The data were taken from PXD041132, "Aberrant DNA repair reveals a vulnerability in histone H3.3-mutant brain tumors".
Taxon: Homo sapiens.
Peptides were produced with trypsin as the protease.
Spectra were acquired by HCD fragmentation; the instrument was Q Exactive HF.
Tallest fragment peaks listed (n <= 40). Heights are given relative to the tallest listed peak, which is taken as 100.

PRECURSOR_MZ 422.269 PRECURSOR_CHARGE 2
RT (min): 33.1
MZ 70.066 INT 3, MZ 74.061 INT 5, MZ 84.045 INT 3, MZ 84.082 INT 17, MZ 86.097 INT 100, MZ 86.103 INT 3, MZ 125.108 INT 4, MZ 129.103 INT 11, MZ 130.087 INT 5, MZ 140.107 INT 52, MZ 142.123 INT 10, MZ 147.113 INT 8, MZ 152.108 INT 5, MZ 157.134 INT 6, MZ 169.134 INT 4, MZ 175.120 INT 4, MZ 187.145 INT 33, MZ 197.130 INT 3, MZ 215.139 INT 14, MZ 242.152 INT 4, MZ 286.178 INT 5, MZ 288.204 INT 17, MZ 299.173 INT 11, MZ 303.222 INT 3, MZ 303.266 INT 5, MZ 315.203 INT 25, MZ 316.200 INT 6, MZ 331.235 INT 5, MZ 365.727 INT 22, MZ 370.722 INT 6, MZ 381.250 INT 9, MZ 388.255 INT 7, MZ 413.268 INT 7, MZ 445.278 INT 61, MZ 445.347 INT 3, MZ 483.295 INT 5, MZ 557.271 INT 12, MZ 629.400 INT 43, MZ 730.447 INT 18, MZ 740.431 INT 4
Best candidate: LTK[Propionyl]GGK[Propionyl]K
Confidence: 90%
Share of listed intensity explained: 74% | Bonds covered: 6 of 6 | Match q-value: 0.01 | Protein: Small ribosomal subunit protein eS1 (RPS3A, P61247)
Annotated peaks:
MZ 70.066 INT 3 none, MZ 74.061 INT 5 imm. T, MZ 84.045 INT 3 none, MZ 84.082 INT 17 imm. K-NH3, MZ 86.097 INT 100 imm. L/I, MZ 86.103 INT 3 none, MZ 125.108 INT 4 none, MZ 129.103 INT 11 y1-H2O, MZ 130.087 INT 5 y1-NH3, MZ 140.107 INT 52 none, MZ 142.123 INT 10 none, MZ 147.113 INT 8 y1, MZ 152.108 INT 5 none, MZ 157.134 INT 6 none, MZ 169.134 INT 4 none, MZ 175.120 INT 4 none, MZ 187.145 INT 33 a2, MZ 197.130 INT 3 b2-H2O, MZ 215.139 INT 14 b2, MZ 242.152 INT 4 internal K[Propionyl]G, MZ 286.178 INT 5 internal TK[Propionyl], MZ 288.204 INT 17 none, MZ 299.173 INT 11 internal K[Propionyl]GG, MZ 303.222 INT 3 none, MZ 303.266 INT 5 none, MZ 315.203 INT 25 y5++, MZ 316.200 INT 6 none, MZ 331.235 INT 5 y2, MZ 365.727 INT 22 y6++, MZ 370.722 INT 6 none, MZ 381.250 INT 9 b3-H2O, MZ 388.255 INT 7 y3, MZ 413.268 INT 7 prec-H2O++, MZ 445.278 INT 61 y4, MZ 445.347 INT 3 none, MZ 483.295 INT 5 internal K[Propionyl]GGK[Propionyl], MZ 557.271 INT 12 none, MZ 629.400 INT 43 y5, MZ 730.447 INT 18 y6, MZ 740.431 INT 4 none